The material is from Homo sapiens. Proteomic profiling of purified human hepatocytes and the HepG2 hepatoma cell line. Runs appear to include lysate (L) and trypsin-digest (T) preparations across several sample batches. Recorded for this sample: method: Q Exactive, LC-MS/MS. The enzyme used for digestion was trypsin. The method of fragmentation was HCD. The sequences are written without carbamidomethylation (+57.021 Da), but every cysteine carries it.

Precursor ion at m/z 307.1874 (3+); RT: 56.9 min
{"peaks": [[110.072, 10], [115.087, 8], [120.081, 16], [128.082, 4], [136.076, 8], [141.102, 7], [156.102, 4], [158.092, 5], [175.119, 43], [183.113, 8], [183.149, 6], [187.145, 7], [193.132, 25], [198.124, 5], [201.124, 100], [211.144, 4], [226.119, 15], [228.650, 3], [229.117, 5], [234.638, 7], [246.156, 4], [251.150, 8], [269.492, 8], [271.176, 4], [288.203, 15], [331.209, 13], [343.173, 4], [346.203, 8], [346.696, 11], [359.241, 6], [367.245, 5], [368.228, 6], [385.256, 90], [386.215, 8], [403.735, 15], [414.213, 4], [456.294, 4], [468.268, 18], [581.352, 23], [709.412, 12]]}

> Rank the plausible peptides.
LPQLHGVR (confident, 99%)

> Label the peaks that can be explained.
175.119 y1+, 331.209 y3+, 468.268 y4+, 234.638 y4++, 581.352 y5+, 709.412 y6+, 403.735 y7++, 269.492 y7+++, 211.144 b2+, 158.092 y1-NH3+, 346.696 y6-NH3++, 193.132 b2-H2O+, 183.149 a2+, 110.072 imm(H)